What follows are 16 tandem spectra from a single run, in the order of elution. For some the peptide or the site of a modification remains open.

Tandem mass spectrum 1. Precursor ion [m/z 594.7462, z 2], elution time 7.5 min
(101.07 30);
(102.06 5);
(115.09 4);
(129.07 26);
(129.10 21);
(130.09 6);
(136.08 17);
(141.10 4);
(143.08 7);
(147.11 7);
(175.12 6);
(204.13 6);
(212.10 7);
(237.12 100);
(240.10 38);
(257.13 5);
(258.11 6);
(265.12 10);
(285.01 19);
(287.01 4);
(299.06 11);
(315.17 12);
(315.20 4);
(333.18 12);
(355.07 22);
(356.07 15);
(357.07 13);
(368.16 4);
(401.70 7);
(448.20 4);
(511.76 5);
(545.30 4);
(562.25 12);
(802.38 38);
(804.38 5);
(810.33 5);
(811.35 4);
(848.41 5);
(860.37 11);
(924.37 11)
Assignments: 147.11 y1 | 333.18 y2 | 448.20 y3 | 562.25 y4 | 810.33 y6 | 924.37 y7 | 265.12 b2 | 129.10 y1-H2O | 130.09 y1-NH3 | 315.17 y2-H2O | 860.37 y7-CH4SO | 237.12 a2 | 136.08 Y immonium
Shortlist:
1. TYNTM(ox)NDE(cam)K, 75%
2. another sequence or form, 25%

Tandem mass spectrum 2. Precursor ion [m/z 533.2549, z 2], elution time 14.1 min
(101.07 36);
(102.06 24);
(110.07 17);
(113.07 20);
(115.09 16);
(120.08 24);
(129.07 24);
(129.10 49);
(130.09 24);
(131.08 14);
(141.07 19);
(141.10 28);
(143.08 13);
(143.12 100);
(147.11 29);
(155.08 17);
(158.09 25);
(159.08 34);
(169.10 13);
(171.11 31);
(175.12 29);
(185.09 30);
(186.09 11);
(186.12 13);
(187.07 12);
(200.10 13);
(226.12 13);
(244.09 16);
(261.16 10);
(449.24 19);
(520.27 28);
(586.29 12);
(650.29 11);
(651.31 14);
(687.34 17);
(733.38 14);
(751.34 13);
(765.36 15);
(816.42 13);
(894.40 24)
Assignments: 147.11 y1 | 261.16 y2 | 449.24 y4 | 520.27 y5 | 651.31 y6 | 765.36 y7 | 894.40 y8 | 171.11 b2 | 129.10 y1-H2O | 130.09 y1-NH3 | 143.12 a2 | 102.06 E immonium
Shortlist:
1. AVENMASTNK at M+1, 99%

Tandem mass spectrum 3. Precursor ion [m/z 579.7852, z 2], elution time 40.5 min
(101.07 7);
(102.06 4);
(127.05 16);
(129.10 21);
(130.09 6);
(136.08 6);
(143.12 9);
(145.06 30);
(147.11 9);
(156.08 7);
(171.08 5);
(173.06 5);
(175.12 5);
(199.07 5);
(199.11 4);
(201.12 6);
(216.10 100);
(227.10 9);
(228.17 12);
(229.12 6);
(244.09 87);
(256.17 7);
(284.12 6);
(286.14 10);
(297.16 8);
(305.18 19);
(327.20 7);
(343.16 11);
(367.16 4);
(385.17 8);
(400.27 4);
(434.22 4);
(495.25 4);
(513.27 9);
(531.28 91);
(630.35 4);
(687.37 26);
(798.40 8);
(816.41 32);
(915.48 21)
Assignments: 147.11 y1 | 305.18 y3 | 434.22 y4 | 531.28 y5 | 630.35 y6 | 687.37 y7 | 816.41 y8 | 915.48 y9 | 173.06 b1 | 244.09 b2 | 343.16 b3 | 129.10 y1-H2O | 130.09 y1-NH3 | 513.27 y5-H2O | 798.40 y8-H2O | 145.06 a1 | 216.10 a2 | 199.11 int PE-CO | 201.12 int VE-CO | 227.10 int PE | 229.12 int VE | 284.12 int PEG | 286.14 int VEG | 385.17 int PEGT | 102.06 E immonium
Shortlist:
1. (cam)-DAVEGVPEGTK, 85%
2. D(cam)AVEGVPEGTK, 5%

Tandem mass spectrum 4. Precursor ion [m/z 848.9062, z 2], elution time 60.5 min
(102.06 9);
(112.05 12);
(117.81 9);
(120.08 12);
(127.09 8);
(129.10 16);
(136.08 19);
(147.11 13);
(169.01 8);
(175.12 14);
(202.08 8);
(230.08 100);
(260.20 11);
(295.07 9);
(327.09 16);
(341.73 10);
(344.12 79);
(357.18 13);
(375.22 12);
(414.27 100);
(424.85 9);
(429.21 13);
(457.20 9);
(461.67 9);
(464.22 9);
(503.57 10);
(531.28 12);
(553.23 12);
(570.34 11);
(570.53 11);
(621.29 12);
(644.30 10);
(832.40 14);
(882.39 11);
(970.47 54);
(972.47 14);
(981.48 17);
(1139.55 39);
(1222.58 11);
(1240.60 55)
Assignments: none
Shortlist: no reliable match

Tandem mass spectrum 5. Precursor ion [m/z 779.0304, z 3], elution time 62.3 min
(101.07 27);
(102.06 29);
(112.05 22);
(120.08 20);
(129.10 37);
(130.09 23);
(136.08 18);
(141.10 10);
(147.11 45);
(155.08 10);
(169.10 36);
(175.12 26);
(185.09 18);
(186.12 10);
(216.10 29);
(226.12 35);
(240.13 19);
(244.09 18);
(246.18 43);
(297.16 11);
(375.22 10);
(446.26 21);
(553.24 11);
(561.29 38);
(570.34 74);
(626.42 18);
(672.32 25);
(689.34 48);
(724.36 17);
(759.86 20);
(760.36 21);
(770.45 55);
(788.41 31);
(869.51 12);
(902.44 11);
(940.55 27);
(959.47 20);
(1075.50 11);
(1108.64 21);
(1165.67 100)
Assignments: 147.11 y1 | 246.18 y2 | 375.22 y3 | 446.26 y4 | 561.29 y5 | 689.34 y6 | 788.41 y7 | 959.47 y9 | 902.44 b10 | 129.10 y1-H2O | 130.09 y1-NH3 | 672.32 y6-NH3 | 216.10 int AGS | 244.09 int EGG | 101.07 Q immonium | 102.06 E immonium
Shortlist:
1. IGTSLSQAGSEGGDDGNVQDAEVK at M+1, 90%

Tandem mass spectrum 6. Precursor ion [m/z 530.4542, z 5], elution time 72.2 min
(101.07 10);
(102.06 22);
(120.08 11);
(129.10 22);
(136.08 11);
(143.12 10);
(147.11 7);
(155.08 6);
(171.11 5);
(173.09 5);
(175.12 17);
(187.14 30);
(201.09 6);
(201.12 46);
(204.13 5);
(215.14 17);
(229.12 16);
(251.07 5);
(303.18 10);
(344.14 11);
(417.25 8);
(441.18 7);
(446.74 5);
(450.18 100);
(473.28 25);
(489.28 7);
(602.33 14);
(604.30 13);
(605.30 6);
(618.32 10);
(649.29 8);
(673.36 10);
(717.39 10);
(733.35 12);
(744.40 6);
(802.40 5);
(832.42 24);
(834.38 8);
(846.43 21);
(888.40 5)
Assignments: 175.12 y1 | 303.18 y2 | 473.28 y4 | 602.33 y5 | 673.36 y6 | 802.40 y7 | 604.30 y12-H2O^2 | 102.06 a1 | 101.07 Q immonium | 136.08 Y immonium
Shortlist:
1. EPHDGQSGPYEKPPPSAAEAEGLQR at M+1, 90%

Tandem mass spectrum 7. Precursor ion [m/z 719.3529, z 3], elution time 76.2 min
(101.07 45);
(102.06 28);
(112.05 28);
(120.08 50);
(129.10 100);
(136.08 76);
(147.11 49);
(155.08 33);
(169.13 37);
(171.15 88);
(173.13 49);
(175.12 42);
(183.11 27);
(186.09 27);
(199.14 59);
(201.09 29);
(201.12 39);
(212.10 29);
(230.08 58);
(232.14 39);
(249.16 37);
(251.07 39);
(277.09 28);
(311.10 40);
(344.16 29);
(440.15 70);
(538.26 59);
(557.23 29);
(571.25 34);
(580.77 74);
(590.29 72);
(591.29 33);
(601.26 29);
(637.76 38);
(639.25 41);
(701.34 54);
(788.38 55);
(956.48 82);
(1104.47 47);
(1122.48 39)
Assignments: 147.11 y1 | 956.48 y8 | 199.14 b2 | 129.10 y1-H2O | 171.15 a2 | 344.16 int PVM(ox) | 601.26 int PVM(ox)EQ | 101.07 Q immonium | 102.06 E immonium | 120.08 F immonium | 136.08 Y immonium
Shortlist:
1. VVEAAQPVM(ox)EQPTAEYFTK at M+2, 45%
2. another sequence or form, 55%

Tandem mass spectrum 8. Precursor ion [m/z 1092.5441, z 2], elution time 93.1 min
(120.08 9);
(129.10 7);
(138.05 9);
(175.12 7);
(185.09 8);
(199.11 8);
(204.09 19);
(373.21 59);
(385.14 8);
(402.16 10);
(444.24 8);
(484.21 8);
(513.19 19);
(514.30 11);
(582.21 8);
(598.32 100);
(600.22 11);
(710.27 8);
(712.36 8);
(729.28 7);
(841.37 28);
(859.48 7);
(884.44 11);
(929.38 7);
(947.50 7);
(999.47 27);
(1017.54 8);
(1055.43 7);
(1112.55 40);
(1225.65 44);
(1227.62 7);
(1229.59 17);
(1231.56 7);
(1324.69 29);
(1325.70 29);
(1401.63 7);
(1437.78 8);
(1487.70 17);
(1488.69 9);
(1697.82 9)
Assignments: 373.21 y3 | 444.24 y4 | 598.32 y6 | 712.36 y7 | 884.44 y9 | 999.47 y10 | 1112.55 y11 | 1225.65 y12 | 1324.69 y13 | 1437.78 y14 | 129.10 y1-H2O | 385.14 b4-H2O | 513.19 b5-H2O | 600.22 b6-H2O | 729.28 b7-NH3 | 841.37 b8-H2O | 402.16 int TGDQ | 1325.70 y13 isotope
Shortlist:
1. ETGDQSQLVIIDTANPGAPEK at M+1, 99%

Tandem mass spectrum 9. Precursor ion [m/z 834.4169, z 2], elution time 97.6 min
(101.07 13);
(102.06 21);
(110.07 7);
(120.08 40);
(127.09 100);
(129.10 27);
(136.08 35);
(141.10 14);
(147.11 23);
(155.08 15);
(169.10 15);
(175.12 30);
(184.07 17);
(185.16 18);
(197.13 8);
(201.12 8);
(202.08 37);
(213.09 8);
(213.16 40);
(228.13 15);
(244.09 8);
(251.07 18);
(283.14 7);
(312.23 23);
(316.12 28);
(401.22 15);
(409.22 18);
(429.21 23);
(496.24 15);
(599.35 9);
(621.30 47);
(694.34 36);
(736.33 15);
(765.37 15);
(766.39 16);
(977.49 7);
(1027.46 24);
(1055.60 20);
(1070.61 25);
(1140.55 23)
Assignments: 147.11 y1 | 496.24 y3 | 694.34 y5 | 765.37 y6 | 1140.55 y9 | 202.08 b2 | 316.12 b3 | 429.21 b4 | 129.10 y1-H2O | 184.07 b2-H2O | 401.22 a4 | 120.08 F immonium | 136.08 Y immonium
Shortlist:
1. SNNLVLFDAPTYE(cam)K, 75%
2. another sequence or form, 25%

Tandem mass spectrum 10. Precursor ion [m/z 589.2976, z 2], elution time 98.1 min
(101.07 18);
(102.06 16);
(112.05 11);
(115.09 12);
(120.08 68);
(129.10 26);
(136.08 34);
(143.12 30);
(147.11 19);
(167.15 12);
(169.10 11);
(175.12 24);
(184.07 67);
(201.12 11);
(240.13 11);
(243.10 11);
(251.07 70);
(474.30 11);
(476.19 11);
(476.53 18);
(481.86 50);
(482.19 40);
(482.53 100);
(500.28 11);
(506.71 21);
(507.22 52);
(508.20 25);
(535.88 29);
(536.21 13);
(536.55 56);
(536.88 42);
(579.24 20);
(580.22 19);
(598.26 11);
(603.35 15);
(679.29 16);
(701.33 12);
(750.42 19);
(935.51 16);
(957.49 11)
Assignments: 175.12 y1 | 474.30 y4 | 603.35 y5 | 750.42 y6 | 935.51 y8 | 243.10 b2 | 102.06 E immonium | 120.08 F immonium
Shortlist:
1. (+26)-TDNAFEVLSR, 55%
2. another sequence or form, 45%

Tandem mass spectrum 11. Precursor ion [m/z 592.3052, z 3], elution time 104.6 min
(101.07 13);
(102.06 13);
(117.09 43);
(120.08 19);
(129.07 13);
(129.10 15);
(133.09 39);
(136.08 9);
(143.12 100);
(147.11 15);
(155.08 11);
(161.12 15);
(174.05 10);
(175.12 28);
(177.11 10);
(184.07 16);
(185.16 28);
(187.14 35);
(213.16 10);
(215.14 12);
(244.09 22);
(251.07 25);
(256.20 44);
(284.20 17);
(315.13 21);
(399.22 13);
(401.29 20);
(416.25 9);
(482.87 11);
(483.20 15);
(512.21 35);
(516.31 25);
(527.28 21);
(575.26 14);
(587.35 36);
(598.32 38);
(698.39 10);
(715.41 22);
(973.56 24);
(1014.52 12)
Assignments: 175.12 y1 | 401.29 y3 | 516.31 y4 | 587.35 y5 | 715.41 y6 | 284.20 b2 | 399.22 b3 | 527.28 b4 | 598.32 b5 | 698.39 y6-NH3 | 1014.52 y9-CH4SO | 143.12 a1 | 256.20 a2 | 244.09 int DQ | 315.13 int DQA | 101.07 Q immonium
Shortlist:
1. (cam)-ILDQAVTDM(ox)QADLIR, 75%
2. another sequence or form, 25%

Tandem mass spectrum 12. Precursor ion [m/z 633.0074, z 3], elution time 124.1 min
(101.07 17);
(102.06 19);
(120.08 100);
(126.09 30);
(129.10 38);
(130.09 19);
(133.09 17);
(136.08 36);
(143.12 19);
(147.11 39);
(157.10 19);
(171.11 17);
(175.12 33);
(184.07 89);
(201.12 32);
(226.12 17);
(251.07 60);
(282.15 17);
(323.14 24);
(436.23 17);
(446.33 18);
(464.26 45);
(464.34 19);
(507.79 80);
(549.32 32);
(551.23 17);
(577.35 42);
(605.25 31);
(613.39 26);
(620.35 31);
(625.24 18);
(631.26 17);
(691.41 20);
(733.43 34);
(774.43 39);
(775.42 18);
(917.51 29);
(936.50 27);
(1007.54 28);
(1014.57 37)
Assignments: 147.11 y1 | 733.43 y7 | 917.51 y9 | 1014.57 y10 | 507.79 y10^2 | 129.10 y1-H2O | 130.09 y1-NH3 | 226.12 int PAG | 282.15 int PPS | 120.08 F immonium | 136.08 Y immonium
Shortlist:
1. SM(ox)GYTLLVPPSPAGLTFK at M+2, 60%
2. another sequence or form, 40%

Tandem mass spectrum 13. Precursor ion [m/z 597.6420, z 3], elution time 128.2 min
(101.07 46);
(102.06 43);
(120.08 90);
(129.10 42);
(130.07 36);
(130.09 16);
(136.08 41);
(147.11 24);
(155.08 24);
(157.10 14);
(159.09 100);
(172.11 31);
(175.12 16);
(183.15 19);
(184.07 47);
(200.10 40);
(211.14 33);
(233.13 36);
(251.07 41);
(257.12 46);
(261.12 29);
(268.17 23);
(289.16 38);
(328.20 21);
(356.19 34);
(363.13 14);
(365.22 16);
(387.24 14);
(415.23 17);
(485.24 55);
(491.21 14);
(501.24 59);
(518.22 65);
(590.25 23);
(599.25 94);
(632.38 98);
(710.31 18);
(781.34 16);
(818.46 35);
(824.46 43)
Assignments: 147.11 y1 | 365.22 y3 | 268.17 y5^2 | 632.38 y6 | 818.46 y7 | 200.10 b2 | 257.12 b3 | 356.19 b4 | 485.24 b5 | 129.10 y1-H2O | 130.09 y1-NH3 | 101.07 a1 | 172.11 a2 | 328.20 a4 | 155.08 int PG | 157.10 int GV | 233.13 int PY-CO | 261.12 int PY | 415.23 int PGLF | 102.06 E immonium | 120.08 F immonium | 136.08 Y immonium | 159.09 W immonium
Shortlist:
1. (cam)-AAGVEVEPYWPGLFAK, 75%
2. another sequence or form, 25%

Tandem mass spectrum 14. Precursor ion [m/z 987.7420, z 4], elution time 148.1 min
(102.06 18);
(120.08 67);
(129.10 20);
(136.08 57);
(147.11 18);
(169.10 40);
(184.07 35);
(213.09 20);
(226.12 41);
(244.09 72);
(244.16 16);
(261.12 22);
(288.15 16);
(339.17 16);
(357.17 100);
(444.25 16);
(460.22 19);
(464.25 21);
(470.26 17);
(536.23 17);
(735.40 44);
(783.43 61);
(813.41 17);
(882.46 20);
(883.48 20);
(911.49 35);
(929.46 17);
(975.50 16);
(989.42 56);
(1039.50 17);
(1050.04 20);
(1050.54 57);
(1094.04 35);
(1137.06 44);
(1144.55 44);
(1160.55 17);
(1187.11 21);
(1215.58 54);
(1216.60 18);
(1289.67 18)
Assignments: 444.25 y4 | 783.43 y7 | 911.49 y8 | 1289.67 y11 | 1050.04 y18^2 | 1137.06 y20^2 | 244.09 b2 | 357.17 b3 | 470.26 b4 | 929.46 b8 | 339.17 b3-H2O | 102.06 a1 | 288.15 int SSL | 460.22 int PYAQ | 136.08 Y immonium | 1050.54 y18^2 isotope
Shortlist:
1. ENLLPYAQPTM(ox)DSVVSSPYYSSLVQHLQPIEPTRA at M+1, 70%
2. ENLLPYAQPTM(ox)DSVVSSPYYSSLVQ(deam)HLQPIEPTRA, 15%
3. another sequence or form, 15%

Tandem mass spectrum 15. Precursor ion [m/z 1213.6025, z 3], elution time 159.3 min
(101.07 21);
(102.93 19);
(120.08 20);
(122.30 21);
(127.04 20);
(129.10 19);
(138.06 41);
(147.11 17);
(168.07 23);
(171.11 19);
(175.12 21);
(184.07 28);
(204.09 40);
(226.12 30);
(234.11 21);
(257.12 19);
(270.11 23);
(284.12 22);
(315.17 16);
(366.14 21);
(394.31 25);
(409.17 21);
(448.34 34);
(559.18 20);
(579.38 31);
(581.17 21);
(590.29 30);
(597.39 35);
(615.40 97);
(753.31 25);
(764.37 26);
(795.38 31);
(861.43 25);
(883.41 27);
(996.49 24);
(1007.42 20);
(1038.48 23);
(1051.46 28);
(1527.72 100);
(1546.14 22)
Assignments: 175.12 y1 | 590.29 y5 | 1527.72 y13 | 764.37 y13^2 | 226.12 b2 | 883.41 b8 | 996.49 b9 | 315.17 y3-H2O | 409.17 b4-NH3 | 753.31 b7-NH3 | 101.07 a1
Shortlist:
1. QPAESQELLQQVQQLIEM(ox)PQNDELQLQEASR at M+2, 55%
2. another sequence or form, 45%

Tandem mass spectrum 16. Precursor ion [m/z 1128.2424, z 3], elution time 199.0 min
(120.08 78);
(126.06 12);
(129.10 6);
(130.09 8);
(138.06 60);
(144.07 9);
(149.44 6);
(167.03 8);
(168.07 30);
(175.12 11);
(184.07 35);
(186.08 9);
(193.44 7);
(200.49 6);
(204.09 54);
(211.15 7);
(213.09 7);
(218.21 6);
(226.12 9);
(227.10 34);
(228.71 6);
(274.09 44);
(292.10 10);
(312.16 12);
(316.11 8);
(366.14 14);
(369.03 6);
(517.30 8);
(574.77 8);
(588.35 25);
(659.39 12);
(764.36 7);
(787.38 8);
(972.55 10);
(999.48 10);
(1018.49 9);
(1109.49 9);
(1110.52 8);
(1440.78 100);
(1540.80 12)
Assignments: 175.12 y1 | 588.35 y5 | 659.39 y6 | 972.55 y9 | 1440.78 y13 | 1018.49 b9 | 316.11 int DEA | 120.08 F immonium
Shortlist:
1. QVVDSQFVDEAFVETFVPELEAELAALQTR at M+2, 60%
2. another sequence or form, 40%

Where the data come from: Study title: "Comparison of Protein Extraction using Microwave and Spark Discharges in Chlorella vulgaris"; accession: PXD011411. The sample is from Chlorella vulgaris. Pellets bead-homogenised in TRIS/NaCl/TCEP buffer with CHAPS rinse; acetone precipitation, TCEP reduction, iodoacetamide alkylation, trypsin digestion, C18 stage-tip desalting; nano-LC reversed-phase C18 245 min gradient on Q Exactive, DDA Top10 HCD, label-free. Experimental condition: material: whole cells; treatment: spark discharge; extract: pellet; time: directly processed. Enzyme: trypsin. Peptides were fragmented with HCD and the spectra were recorded on Q Exactive.